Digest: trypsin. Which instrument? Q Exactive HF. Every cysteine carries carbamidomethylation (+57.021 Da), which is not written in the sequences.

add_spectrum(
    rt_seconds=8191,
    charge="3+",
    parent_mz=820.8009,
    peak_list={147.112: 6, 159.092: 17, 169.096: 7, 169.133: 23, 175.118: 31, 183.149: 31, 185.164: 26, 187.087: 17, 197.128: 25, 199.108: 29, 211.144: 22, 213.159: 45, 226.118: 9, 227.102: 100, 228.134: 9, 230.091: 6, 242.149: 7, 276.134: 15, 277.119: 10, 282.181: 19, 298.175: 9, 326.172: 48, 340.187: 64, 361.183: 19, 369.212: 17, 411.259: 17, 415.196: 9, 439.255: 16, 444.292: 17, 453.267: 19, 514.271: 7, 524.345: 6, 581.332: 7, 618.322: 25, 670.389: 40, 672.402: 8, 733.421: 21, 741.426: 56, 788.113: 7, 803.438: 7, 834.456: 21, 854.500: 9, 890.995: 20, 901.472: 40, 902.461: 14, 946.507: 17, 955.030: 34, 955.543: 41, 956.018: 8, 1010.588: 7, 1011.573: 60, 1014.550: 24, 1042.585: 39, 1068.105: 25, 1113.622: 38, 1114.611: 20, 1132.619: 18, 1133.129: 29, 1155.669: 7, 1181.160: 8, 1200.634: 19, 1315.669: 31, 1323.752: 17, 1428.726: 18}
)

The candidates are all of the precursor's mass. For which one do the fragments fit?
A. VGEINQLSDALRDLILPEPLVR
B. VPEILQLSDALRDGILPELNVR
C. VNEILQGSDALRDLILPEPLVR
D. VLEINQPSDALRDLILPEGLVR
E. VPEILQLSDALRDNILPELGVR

E, sequence VPEILQLSDALRDNILPELGVR. Per candidate, the matched b and y ions number 2 for A, 13 for B, 2 for C, 5 for D and 15 for E.

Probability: 0.99
Annotated peaks: a2 = 169.133 | y1 = 175.118 | b2 = 197.128 | a3 = 298.175 | b3 = 326.172 | internal-PEI = 340.187 | a4 = 411.259 | b4 = 439.255 | y4 = 444.292 | internal-PEIL = 453.267 | internal-PEILQ = 581.332 | y6 = 670.389 | y13++ = 733.421 | y15++ = 834.456 | y16++ = 890.995 | y17-NH3++ = 946.507 | y17++ = 955.030 | y9 = 1010.588 | y18++ = 1011.573 | y19++ = 1068.105 | y20++ = 1132.619 | y20++ isotope = 1133.129 | y21++ = 1181.160